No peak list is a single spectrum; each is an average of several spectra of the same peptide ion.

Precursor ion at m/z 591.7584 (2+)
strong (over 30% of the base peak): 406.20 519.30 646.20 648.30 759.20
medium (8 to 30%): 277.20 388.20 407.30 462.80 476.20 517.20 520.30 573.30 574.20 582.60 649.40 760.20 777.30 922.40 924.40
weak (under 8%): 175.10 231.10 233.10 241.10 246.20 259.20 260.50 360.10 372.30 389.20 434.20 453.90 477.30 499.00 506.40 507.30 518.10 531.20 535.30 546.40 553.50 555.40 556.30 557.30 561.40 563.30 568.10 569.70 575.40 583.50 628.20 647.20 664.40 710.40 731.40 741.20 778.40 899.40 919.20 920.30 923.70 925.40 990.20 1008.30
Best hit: EEFEEIC(+57.02)AR, very high, 99%
Mods: carbamidomethylation on C7
Theoretical neutral mass: 1181.5023 Da
Matched intensity: 62%
Bond coverage: 5 of 8
Annotation:
406.20: y3 or b3
519.30: y4
648.30: y5
646.20: b5-H2O
777.30: b6 or y6
582.60: parent-H2O++
462.80: y7++
924.40: y7
517.20: b4-H2O
649.40: y5 13C
388.20: b3-H2O or y3-H2O
520.30: y4 13C
647.20: b5-H2O 13C
246.20: y2
259.20: b2
925.40: y7 13C
664.40: b5
241.10: b2-H2O
175.10: y1
518.10: b4-H2O 13C
535.30: b4
1008.30: b8
231.10: a2

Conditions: Taxon: Escherichia coli. Precursor fragmentation: CID. Fragment tolerance: 0.5 m/z.